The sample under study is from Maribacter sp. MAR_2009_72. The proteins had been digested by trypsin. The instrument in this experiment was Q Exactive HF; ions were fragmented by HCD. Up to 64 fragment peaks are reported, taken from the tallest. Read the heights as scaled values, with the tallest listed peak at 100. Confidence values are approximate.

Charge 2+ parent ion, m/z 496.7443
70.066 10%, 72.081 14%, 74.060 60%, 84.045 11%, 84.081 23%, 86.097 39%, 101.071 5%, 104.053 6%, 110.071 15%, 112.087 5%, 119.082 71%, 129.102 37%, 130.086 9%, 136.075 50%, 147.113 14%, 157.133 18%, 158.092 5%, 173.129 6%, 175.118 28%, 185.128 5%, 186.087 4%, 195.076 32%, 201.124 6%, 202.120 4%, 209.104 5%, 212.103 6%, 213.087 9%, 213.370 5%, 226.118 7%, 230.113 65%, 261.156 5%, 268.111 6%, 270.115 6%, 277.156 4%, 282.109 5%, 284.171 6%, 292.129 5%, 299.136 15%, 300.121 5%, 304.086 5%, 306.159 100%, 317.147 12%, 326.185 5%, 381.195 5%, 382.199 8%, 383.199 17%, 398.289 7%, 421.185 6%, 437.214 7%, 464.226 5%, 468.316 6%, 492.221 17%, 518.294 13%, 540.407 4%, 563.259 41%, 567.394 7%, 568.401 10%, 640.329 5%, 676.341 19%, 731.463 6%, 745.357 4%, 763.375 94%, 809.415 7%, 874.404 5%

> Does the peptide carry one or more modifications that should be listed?
No, none.

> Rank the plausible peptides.
1) TQSLAADMR [0.99]

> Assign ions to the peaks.
a1 74.060, Q-NH3 immonium 84.045, L/I immonium 86.097, Q immonium 101.071, M immonium 104.053, R-NH3 immonium 112.087, int LA-CO 157.133, y1-NH3 158.092, int SL-CO 173.129, y1 175.118, int LA 185.128, int SL 201.124, a2 202.120, b2-H2O 212.103, b2-NH3 213.087, b2 230.113, b3-H2O 299.136, b3-NH3 300.121, y2 306.159, b3 317.147, y3 421.185, y8-H2O 2+ 437.214, y4 492.221, y5 563.259, y6 676.341, y7-H2O 745.357, y7 763.375, y8-NH3 874.404